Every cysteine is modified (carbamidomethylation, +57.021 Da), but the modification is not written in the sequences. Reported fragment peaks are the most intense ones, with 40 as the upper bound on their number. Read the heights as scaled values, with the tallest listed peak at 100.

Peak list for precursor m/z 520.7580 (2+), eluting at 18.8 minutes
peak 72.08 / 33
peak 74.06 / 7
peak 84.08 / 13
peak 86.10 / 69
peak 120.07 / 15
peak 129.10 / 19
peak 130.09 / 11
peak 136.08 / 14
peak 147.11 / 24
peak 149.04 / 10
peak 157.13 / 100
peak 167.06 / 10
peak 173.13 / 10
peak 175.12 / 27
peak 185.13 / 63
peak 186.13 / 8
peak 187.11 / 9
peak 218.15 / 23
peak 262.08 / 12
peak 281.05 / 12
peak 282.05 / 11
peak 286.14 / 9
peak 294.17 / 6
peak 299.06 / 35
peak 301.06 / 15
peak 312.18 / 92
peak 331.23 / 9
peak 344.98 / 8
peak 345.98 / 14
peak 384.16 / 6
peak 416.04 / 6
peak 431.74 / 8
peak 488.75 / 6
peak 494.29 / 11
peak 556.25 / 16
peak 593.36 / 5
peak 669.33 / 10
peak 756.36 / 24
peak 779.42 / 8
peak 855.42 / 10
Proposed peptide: GGM[Oxidation]ADVYLAK
ID confidence: very strong
Modifications: oxidation on M3
Theoretical neutral mass: 1039.5008 Da
Mass error: +0.6 ppm
Backbone bonds with an ion: 5 of 9
Organism: Streptococcus pneumoniae
Observed mass: 1039.501 Da
Labelled peaks: 72.08 is imm(V), 84.08 is imm(K-NH3), 86.10 is imm(L/I), 129.10 is y1-H2O, 130.09 is y1-NH3, 136.08 is imm(Y), 147.11 is y1, 218.15 is y2, 262.08 is b3, 286.14 is internal ADV, 331.23 is y3, 488.75 is parent-CH4SO 2+, 593.36 is y5, 779.42 is y7

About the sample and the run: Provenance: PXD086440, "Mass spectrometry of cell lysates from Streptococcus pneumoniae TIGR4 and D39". The study covers Streptococcus pneumoniae TIGR4 and Streptococcus pneumoniae D39. Recorded for this sample: strain: TIGR4; genotype: wild type; material: cell lysate; extract: size-exclusion fractions 4-5, >10 kDa, SDS-PAGE band. Proteolytic enzyme: trypsin. Source instrument: Q Exactive HF.